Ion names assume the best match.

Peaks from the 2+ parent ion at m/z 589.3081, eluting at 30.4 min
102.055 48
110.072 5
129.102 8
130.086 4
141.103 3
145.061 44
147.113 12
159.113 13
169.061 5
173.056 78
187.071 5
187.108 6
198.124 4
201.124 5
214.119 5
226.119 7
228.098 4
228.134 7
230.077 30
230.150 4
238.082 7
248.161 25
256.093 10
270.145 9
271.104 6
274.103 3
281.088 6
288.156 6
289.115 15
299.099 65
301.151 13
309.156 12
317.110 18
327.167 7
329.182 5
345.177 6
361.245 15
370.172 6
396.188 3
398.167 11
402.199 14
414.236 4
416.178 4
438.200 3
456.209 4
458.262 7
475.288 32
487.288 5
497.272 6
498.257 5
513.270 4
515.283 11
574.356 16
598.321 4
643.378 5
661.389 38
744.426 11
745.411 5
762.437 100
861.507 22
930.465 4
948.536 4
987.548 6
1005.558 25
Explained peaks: 147.113 is y1 +K, 248.161 is y2 +T, 361.245 is y3 +L, 475.288 is y4 +N, 574.356 is y5 +V, 661.389 is y6 +S, 762.437 is y7 +T, 861.507 is y8 +V, 948.536 is y9 +S, 1005.558 is y10 +G, 173.056 is b1 +(carb)-E, 230.077 is b2 +G, 317.110 is b3 +S, 416.178 is b4 +V, 129.102 is y1-H2O, 130.086 is y1-NH3, 230.150 is y2-H2O, 458.262 is y4-NH3, 643.378 is y6-H2O, 744.426 is y7-H2O, 745.411 is y7-NH3, 987.548 is y10-H2O, 299.099 is b3-H2O, 398.167 is b4-H2O, 145.061 is a1, 289.115 is a3, 159.113 is SV-CO internal, 187.108 is SV internal, 201.124 is VT internal, 214.119 is VN internal, 228.134 is NL internal, 270.145 is SVT-H2O internal, 288.156 is SVT internal, 301.151 is SVN internal, 329.182 is NLT internal, 345.177 is GSVT internal, 402.199 is TSVN internal, 414.236 is SVNL internal, 102.055 is E immonium
Rank 1: (carb)-EGSVTSVNLTK, almost certain, 99%
PTMs: carbamylation on the N-terminus
Theoretical neutral mass: 1176.5986 Da
Error: +2.6 ppm
Cleavages seen: 10 of 10
From protein: Aminoacylase-1 (ACY1, Q03154)
Residues: 245-255
Taxon: Homo sapiens
Residues the ladder does not order: none

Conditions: The sample comes from Homo sapiens. The sample: clinical group: histologically normal; time: adult; material: kidney; extract: basic reversed-phase peptide fractionation; method: basic reversed-phase fractionation, LTQ Orbitrap Velos; fraction: 18. Proteins were subjected to digestion with trypsin. How were the ions fragmented? By HCD.